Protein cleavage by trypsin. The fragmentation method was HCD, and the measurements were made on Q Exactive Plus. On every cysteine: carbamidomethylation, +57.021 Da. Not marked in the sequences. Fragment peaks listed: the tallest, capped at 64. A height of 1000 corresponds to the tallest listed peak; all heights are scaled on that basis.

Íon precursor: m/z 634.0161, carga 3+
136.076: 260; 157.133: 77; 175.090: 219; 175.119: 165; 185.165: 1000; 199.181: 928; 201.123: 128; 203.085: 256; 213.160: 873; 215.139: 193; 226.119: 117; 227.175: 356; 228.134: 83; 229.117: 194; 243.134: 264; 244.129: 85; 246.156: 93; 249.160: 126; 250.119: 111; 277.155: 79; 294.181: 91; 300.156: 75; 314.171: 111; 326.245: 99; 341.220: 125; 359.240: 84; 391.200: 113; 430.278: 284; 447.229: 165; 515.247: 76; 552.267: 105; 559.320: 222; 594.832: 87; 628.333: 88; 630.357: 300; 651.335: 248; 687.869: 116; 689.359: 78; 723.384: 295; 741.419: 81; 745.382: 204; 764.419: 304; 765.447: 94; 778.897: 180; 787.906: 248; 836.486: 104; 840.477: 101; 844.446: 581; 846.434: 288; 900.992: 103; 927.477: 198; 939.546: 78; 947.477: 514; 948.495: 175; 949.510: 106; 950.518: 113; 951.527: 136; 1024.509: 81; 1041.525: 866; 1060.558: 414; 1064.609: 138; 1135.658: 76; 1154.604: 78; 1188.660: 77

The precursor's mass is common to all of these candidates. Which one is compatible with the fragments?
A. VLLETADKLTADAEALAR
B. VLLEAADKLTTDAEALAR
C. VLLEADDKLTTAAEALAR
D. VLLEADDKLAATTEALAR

B, which is VLLEAADKLTTDAEALAR. Count the b and y ions that match: 13 for A, 20 for B, 13 for C and 13 for D.

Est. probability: 0.99
What each peak is: a2 (185.165), internal-LL-28 (199.181), b2 (213.160), y16^2 (844.446), y9 (947.477), y10 (1060.558), internal-LL (227.175), y6 (630.357), y14^2 (723.384), y8 (846.434), y4 (430.278), internal-LE (243.134), y15^2 (787.906), y5 (559.320), y7 (745.382), internal-LT (215.139), y15-18^2 (778.897), y1 (175.119), y13^2 (687.869), prec^2 (950.518), internal-LEA (314.171), y17^2 (900.992), b8 (840.477), b3 (326.245), y2 (246.156), y11^2 (594.832), internal-DK (244.129), y3 (359.240), y11 (1188.660)